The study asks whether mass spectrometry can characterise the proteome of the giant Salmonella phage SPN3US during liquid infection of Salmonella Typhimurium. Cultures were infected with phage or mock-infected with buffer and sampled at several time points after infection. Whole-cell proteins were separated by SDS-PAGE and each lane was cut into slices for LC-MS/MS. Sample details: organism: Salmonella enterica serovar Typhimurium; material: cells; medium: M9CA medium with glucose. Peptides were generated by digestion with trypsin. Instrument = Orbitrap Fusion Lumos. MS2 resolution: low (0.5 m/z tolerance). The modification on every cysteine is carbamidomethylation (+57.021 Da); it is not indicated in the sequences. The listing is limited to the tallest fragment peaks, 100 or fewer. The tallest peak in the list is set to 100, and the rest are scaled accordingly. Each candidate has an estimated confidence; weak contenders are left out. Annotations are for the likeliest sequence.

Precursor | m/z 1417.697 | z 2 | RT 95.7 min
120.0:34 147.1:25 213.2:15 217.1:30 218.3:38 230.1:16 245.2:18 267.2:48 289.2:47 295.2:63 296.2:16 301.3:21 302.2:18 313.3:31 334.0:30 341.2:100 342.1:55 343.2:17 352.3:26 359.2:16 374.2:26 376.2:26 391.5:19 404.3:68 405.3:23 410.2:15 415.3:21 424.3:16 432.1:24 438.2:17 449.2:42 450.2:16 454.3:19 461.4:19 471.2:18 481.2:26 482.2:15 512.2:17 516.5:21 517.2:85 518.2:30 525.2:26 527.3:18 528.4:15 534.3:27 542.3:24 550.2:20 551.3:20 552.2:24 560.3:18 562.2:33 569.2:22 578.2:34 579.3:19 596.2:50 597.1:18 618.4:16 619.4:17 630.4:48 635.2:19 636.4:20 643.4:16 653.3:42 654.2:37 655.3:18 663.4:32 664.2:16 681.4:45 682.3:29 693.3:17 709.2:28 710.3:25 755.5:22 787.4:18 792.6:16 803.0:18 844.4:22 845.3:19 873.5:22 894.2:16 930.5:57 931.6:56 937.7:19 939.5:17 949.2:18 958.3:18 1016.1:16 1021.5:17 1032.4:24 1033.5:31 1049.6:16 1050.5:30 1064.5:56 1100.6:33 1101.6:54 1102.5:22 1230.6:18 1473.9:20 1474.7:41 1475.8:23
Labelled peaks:
* 147.1 = y1
* 218.3 = y2
* 289.2 = y3
* 404.3 = y4
* 517.2 = y5
* 630.4 = y6
* 873.5 = y9
* 930.5 = y10
* 1100.6 = y12
* 1473.9 = y15
* 295.2 = b2
* 352.3 = b3
* 481.2 = b4
* 596.2 = b5
* 709.2 = b6
* 1049.6 = b9
* 578.2 = b5-H2O
* 1032.4 = b9-NH3
* 267.2 = a2
* 681.4 = a6
* 1021.5 = a9
* 405.3 = y4 iso1
* 518.2 = y5 iso1
* 597.1 = b5 iso1
Candidates, best first:
1. FFGEDLPDQPSQPFEGLGSGVIIDAAK (confidence 99%)
PTMs: none; Molecular formula: C129H192N30O42; Intensity explained: 32%; Bonds covered: 16 of 26; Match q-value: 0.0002; Observed mass: 2833.379 Da; Residues the ladder does not order: P7-Q9, P10-Q12, P13-E15, G16-L17, S19-V21